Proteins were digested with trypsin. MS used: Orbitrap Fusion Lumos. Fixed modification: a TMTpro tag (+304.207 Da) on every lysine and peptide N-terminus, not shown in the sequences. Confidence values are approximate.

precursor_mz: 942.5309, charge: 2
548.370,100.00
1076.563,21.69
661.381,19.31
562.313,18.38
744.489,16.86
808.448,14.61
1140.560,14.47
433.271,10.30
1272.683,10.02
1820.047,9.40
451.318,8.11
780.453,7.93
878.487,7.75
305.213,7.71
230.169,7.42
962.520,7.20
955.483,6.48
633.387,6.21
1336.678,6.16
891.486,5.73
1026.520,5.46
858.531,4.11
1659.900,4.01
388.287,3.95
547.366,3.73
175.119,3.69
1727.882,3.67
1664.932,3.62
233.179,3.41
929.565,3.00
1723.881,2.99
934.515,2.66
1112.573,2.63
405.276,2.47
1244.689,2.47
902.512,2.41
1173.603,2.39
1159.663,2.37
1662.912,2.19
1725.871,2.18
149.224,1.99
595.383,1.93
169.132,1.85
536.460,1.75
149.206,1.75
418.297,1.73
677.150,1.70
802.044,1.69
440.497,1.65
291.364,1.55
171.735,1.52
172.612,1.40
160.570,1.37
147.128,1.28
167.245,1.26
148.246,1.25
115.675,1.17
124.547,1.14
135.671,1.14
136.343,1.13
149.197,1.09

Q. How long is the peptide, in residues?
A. 11 residues.

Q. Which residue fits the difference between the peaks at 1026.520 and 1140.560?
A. The separation is 114.040, consistent with asparagine (N) at residue mass 114.043.

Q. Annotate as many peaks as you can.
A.
| m/z | ion |
|---|---|
| 451.318 | y1 |
| 548.370 | y2 |
| 744.489 | y4 |
| 858.531 | y5 |
| 929.565 | y6 |
| 433.271 | b1 |
| 562.313 | b2 |
| 661.381 | b3 |
| 808.448 | b4 |
| 955.483 | b5 |
| 1026.520 | b6 |
| 1140.560 | b7 |
| 1336.678 | b9 |
| 891.486 | b5-CH4SO |
| 962.520 | b6-CH4SO |
| 1076.563 | b7-CH4SO |
| 1272.683 | b9-CH4SO |
| 405.276 | a1 |
| 633.387 | a3 |
| 780.453 | a4 |
| 1112.573 | a7 |
| 305.213 | whole tag |

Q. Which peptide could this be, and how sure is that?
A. QEVFM[+15.9949]ANPVPK
Chance of being right: 99%

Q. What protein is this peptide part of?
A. Dehydrogenase/reductase SDR family member 7C (Dhrs7c, Q8CHS7), residues 270 to 280.